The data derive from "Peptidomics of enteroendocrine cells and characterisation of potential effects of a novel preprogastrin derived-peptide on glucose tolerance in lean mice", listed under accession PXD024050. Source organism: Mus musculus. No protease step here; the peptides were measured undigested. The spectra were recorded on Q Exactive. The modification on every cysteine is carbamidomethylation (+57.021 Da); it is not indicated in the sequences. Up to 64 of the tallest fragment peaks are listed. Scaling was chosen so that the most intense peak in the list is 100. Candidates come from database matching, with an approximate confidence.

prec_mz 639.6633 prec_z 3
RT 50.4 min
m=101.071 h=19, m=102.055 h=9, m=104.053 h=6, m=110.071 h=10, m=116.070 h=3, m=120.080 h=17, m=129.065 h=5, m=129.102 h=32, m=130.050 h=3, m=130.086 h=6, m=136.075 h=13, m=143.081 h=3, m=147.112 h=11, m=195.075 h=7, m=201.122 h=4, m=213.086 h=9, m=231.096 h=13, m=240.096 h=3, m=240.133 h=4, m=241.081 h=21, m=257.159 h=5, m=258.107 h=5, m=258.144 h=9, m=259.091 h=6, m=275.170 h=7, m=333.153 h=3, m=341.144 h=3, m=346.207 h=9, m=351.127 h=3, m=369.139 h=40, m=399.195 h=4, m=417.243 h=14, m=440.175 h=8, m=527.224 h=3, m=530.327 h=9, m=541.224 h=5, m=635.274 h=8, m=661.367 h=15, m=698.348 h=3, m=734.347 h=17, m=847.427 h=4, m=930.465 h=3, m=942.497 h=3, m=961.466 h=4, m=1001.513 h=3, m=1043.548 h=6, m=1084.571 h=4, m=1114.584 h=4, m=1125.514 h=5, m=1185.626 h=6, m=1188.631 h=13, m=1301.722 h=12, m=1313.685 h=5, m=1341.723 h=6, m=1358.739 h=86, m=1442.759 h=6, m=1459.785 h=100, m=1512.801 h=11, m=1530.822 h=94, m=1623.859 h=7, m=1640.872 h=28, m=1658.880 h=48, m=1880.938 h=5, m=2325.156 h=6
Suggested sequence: EEQATGLEREIMIAAQK (firm, 99%)
Calculated monoisotopic mass: 1915.9673 Da
Precursor mass error: +0.4 ppm
Share of listed intensity explained: 79%
Cleavages seen: 12 of 16
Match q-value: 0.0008
Measured neutral mass: 1915.968 Da
Order not shown by the fragments: E8-I11
Fragment matches: y13 = 1459.785, y14 = 1530.822, y12 = 1358.739, y15 = 1658.880, b3-18 = 369.139, y1-18 = 129.102, y15-18 = 1640.872, b2-18 = 241.081, Imm-Q = 101.071, y6 = 661.367, y4 = 417.243, y10 = 1188.631, a2 = 231.096, y11 = 1301.722, y14-18 = 1512.801, y1 = 147.112, y2-17 = 258.144, y3 = 346.207, a1 = 102.055, y5 = 530.327, b4-18 = 440.175, y2 = 275.170, Imm-M = 104.053, y13-17 = 1442.759, b2 = 259.091, y1-17 = 130.086, y12-17 = 1341.723, internal-EQ = 258.107, b5-18 = 541.224, y2-18 = 257.159, b10-18 = 1125.514, internal-AA = 143.081, internal-EQ-18 = 240.096